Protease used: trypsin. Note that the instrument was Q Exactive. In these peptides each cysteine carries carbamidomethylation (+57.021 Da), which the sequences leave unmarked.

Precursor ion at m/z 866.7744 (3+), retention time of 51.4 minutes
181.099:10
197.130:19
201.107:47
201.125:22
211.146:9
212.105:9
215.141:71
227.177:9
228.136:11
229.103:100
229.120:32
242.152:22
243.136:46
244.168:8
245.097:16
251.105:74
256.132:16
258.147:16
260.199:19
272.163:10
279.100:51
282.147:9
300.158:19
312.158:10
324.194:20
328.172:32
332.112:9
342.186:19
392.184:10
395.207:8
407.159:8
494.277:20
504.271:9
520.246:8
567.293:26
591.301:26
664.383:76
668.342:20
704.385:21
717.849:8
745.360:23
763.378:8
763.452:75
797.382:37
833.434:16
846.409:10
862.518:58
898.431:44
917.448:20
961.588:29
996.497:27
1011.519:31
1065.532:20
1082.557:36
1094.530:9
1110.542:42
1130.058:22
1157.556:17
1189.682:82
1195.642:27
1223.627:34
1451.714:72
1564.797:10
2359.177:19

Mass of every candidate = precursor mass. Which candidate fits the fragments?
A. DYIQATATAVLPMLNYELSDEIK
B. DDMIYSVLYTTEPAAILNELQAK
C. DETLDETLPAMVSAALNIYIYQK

A - DYIQATATAVLPMLNYELSDEIK. Tally of matched b and y ions: 13 for A, 0 for B and 0 for C.

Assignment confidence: confident, 99%
Peak identities:
mz,ion
251.105,a(2)
260.199,y(2)
272.163,internal-TAV
279.100,b(2)
332.112,internal-SDE
342.186,internal-LPM
392.184,b(3)
407.159,internal-NYE
504.271,y(4)
520.246,b(4)
591.301,y(5)
704.385,y(6)
717.849,y(12)-NH3++
745.360,b(7)-H2O
833.434,y(7)
846.409,b(8)-H2O
917.448,b(9)-H2O
996.497,y(8)
1110.542,y(9)
1223.627,y(10)
1451.714,y(12)
1564.797,y(13)
Probably co-isolated: SAVETAESIQASLIIALTETGYTAR, 3+, precursor 865.79. Ions: b(3) 258.147, y(5) 567.293, y(6) 668.342, y(7) 797.382, y(8) 898.431, y(9) 1011.519, y(10) 1082.557, y(11) 1195.642